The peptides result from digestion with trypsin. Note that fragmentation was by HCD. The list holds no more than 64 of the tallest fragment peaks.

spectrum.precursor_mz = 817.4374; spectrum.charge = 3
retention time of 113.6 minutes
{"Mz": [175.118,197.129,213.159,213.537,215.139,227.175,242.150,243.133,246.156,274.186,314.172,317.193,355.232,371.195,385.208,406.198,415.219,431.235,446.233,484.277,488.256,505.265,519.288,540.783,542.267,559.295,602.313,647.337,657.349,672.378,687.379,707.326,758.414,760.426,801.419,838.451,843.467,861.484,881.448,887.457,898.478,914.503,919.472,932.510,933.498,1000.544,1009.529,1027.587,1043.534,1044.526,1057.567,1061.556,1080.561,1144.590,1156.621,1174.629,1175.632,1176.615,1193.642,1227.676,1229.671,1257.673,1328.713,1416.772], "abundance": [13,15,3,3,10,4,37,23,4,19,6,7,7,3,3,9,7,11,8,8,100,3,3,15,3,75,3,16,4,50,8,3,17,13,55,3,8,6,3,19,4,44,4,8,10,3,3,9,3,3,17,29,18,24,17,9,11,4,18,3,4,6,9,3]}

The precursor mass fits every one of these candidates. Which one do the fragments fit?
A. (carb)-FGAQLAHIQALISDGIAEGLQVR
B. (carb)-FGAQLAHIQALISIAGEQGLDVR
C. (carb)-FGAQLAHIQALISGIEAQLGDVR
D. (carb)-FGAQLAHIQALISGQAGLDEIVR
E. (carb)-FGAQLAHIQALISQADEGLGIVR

(carb)-FGAQLAHIQALISGIEAQLGDVR, choice C.

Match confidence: 90%
Peak labels:
y1	175.118
y2	274.186
y4	446.233
y6	687.379
y7	758.414
y8	887.457
y9	1000.544
y10	1057.567
y11	1144.590
y12	1257.673
b8	881.448
b9	1009.529
b9++	505.265
b10	1080.561
b10++	540.783
b11	1193.642
y7-NH3++	371.195
b5-H2O	542.267
b11-H2O	1175.632
b11-NH3	1176.615
b16-NH3++	838.451
IEA internal	314.172
LGDV internal	385.208